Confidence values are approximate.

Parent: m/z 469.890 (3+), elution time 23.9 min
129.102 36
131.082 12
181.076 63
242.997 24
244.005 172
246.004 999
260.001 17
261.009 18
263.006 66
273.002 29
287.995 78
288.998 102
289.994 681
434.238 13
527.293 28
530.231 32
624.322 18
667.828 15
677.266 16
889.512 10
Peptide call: RDNSGM[+15.9949]IDKNEL
Est. probability: 0.60
Could also be: none
Matched peaks: 530.23 = b5 | 677.27 = b6

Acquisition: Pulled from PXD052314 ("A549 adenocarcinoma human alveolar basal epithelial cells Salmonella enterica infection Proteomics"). Species listed for the study: Escherichia coli and Homo sapiens. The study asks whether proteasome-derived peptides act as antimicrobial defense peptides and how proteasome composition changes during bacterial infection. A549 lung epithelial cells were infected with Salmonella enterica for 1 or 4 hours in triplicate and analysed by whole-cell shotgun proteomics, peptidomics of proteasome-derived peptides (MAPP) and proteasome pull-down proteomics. Sample details: strain: A549; material: cells. The peptides were measured without protease digestion. The instrument in this experiment was Orbitrap Exploris 480; ions were fragmented by HCD.